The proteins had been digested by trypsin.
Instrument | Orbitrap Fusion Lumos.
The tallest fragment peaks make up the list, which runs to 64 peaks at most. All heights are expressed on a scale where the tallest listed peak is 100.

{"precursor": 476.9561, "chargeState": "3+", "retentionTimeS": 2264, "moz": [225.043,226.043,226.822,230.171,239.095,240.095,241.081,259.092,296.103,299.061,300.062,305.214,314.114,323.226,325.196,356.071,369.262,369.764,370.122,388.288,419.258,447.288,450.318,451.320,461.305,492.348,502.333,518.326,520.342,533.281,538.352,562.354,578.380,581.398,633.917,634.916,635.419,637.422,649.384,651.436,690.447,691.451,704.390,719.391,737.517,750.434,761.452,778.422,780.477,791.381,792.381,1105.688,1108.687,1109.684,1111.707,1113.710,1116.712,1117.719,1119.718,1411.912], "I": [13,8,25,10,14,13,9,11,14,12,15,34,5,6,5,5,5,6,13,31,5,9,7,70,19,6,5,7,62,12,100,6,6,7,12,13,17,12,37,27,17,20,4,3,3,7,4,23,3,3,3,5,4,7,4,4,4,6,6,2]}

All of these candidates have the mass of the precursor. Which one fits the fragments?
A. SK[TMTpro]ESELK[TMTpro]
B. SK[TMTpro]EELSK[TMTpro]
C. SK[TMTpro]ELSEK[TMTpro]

Answer: B
Matched b and y ions by option: 5 for A, 8 for B and 5 for C.

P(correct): 95%
Explained peaks: y(2) at 538.35 | y(1) at 451.32 | b(2) at 520.34 | b(3) at 649.38 | tag ion at 305.21 | y(3) at 651.44 | b(4) at 778.42 | internal EE at 259.09 | internal EE-H2O at 241.08 | a(4) at 750.43 | internal K[TMTpro]E at 562.35 | a(2) at 492.35 | b(2)-H2O at 502.33 | b(3)(2+) at 325.20 | y(4) at 780.48